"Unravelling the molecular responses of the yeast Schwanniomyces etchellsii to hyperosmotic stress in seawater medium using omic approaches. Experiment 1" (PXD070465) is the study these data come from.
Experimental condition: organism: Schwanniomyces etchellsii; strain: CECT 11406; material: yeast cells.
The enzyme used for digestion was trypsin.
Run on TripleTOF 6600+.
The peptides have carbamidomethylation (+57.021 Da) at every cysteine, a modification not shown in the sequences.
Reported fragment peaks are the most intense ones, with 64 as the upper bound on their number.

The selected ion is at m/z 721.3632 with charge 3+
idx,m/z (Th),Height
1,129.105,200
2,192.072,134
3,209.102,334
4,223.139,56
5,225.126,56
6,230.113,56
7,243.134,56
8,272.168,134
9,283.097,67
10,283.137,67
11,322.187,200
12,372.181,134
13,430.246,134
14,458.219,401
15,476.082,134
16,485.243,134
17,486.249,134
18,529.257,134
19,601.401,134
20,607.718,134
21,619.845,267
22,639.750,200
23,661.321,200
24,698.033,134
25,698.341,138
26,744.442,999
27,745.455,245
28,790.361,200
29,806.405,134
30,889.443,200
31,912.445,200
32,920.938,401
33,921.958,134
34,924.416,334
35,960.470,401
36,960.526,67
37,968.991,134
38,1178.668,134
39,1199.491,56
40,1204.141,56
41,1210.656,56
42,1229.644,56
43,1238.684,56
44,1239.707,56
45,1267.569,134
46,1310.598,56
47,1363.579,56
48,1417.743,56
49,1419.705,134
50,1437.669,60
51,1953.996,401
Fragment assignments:
b_2+ 209.102
b_3+ 322.187
y_10++ 619.845
y_13++ 806.405
y_15-NH3++ 912.445
b_8+ 924.416
y_16-NH3++ 968.991
y_10+ 1238.684
y_16+ 1953.996
Possible sequences: {"AHIQTEEDKRDYISSLEK": 0.60, "another sequence or form": 0.40}